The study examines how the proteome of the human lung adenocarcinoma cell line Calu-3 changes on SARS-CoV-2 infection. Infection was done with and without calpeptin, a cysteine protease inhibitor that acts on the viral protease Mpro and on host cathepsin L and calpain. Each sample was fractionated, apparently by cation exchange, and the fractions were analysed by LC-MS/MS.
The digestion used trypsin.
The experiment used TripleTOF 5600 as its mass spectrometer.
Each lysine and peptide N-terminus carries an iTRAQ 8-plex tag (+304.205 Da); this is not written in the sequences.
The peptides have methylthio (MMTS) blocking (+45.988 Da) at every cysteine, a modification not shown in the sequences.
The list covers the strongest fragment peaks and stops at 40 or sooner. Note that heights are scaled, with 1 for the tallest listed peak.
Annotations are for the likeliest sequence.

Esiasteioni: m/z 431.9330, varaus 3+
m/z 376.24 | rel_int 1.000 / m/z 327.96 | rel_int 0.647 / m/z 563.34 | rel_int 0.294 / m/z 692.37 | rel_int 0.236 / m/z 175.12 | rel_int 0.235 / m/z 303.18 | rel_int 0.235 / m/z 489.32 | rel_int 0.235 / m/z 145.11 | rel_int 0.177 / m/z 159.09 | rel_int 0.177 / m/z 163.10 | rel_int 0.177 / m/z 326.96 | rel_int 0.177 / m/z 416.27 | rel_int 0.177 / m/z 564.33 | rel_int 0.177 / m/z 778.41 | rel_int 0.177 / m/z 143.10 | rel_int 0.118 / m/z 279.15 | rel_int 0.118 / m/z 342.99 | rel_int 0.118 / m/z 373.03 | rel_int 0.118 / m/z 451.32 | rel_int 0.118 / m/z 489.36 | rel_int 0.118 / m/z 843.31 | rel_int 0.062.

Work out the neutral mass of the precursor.
1292.777 Da; that is (m/z − 1.00728) times 3.

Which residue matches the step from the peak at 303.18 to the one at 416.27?
The residue mass of leucine or isoleucine (L/I) is 113.08, which matches the gap of 113.09.

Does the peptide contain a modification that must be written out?
Negative.

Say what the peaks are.
mz,ion
175.12,y1
303.18,y2
416.27,y3
692.37,y5
376.24,b1

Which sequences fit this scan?
ALLEFLQR [near certain, 99%]

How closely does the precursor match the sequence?
The computed m/z is 431.9326; the error is therefore +1.0 ppm.

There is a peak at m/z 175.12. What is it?
m/z 175.12 is identified as y1, representing the last residue (R), charge 1+.

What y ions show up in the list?
y1, y2, y3 and y5.

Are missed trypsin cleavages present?
No missed sites.